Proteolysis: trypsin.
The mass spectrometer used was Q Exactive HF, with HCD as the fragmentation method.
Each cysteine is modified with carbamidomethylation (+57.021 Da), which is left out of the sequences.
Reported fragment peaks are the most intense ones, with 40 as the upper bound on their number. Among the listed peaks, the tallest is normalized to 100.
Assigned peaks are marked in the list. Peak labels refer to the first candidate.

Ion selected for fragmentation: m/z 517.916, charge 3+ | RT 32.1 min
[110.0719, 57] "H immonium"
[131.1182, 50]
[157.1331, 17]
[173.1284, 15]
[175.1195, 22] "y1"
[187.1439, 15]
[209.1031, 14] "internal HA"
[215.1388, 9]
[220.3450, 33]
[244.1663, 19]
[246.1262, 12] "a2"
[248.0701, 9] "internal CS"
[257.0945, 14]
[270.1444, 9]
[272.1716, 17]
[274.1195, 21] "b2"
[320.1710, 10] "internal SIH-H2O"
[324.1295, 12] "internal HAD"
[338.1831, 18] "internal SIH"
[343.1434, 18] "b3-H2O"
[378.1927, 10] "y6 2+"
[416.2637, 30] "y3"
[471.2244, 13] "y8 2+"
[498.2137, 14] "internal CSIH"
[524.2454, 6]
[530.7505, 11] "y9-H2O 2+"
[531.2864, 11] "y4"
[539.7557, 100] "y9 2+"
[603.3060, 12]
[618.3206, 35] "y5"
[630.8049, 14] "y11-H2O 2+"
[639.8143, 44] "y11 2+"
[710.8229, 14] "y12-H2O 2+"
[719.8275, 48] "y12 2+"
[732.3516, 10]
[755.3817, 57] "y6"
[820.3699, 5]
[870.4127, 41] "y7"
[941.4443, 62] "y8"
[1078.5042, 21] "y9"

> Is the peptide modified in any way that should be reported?
No modifications to list.

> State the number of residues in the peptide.
The peptide has 13 residues.

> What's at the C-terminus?
R (arginine).

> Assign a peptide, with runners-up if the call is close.
#1 LCSIHADHSDQIR - 99%